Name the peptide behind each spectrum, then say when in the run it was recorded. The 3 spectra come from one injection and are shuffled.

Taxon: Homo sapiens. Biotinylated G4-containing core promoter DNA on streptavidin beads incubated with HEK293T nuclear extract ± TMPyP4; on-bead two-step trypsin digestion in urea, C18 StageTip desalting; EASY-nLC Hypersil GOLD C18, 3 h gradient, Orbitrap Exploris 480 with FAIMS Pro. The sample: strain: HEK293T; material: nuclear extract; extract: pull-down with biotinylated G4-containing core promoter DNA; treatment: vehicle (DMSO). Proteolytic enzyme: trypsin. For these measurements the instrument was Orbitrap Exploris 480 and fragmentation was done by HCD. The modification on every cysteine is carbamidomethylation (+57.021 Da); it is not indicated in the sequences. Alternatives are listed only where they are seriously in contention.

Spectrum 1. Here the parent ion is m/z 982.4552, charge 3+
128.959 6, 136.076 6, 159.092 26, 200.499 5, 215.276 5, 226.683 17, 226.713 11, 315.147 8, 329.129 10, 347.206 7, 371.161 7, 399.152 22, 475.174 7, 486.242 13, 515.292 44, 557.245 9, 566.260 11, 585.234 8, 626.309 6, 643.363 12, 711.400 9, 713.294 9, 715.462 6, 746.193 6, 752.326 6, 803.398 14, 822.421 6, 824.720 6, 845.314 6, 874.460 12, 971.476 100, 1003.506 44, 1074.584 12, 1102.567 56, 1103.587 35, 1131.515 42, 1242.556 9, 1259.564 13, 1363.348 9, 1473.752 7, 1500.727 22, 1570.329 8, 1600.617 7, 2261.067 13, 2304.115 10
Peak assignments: 347.206 is y3 | 515.292 is y5 | 643.363 is y6 | 803.398 is y7 | 971.476 is y9 | 486.242 is y9++ | 1131.515 is y10 | 566.260 is y10++ | 1259.564 is y11 | 711.400 is b6 | 874.460 is b7 | 1003.506 is b8 | 1102.567 is b9 | 1500.727 is b13 | 557.245 is y10-H2O++ | 1242.556 is y11-NH3 | 1074.584 is a9 | 315.147 is internal WQ | 329.129 is internal CPA | 399.152 is internal PDGE | 585.234 is internal PDGEW | 713.294 is internal PDGEWQ | 136.076 is Imm-Y | 159.092 is Imm-W
Peptide candidates:
1. CLRPALYEVPDGEWQCPACQPATAR, 0.99
Recorded at 93.7 min

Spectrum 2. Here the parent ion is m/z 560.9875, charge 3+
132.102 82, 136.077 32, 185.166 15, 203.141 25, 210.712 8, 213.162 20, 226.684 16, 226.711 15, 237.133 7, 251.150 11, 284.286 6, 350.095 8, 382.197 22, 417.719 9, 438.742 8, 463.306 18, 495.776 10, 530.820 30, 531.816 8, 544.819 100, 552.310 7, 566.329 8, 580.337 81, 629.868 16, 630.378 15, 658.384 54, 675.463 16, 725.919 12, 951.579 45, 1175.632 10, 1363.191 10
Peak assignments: 132.102 is y1 | 203.141 is y2 | 213.162 is b2 | 463.306 is b4 | 675.463 is b6 | 951.579 is b8 | 544.819 is b9++ | 580.337 is b10++ | 629.868 is b11++ | 658.384 is b12++ | 185.166 is a2 | 251.150 is internal LH | 136.077 is Imm-Y
Peptide candidates:
1. VLLHVLFEHAVGYAL, 0.99
Recorded at 139.9 min

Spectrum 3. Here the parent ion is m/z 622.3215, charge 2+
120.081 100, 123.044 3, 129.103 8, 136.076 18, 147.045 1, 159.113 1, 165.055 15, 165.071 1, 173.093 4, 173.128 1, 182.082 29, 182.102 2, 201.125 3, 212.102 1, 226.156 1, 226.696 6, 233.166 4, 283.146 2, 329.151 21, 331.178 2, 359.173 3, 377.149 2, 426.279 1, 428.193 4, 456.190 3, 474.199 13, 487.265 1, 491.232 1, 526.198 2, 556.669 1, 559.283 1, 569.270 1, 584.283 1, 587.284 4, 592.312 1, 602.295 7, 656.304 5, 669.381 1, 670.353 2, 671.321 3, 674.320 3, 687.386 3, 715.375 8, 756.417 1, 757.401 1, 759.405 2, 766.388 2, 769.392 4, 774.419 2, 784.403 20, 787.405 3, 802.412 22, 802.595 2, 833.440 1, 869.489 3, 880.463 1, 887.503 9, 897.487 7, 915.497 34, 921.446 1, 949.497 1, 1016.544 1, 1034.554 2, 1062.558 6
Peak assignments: 182.082 is y1 | 329.151 is y2 | 226.156 is b2 | 487.265 is b5 | 602.295 is b6 | 715.375 is b7 | 802.412 is b8 | 915.497 is b9 | 1062.558 is b10 | 584.283 is b6-H2O | 784.403 is b8-H2O | 897.487 is b9-H2O | 687.386 is a7 | 774.419 is a8 | 887.503 is a9 | 173.128 is internal IS-CO | 201.125 is internal IS | 212.102 is internal PGG | 359.173 is internal PGGF | 377.149 is internal GGFD | 474.199 is internal PGGFD | 587.284 is internal PGGFDI | 120.081 is Imm-F | 136.076 is Imm-Y
Peptide candidates:
1. KPGGFDISLFY, 0.99
Recorded at 132.9 min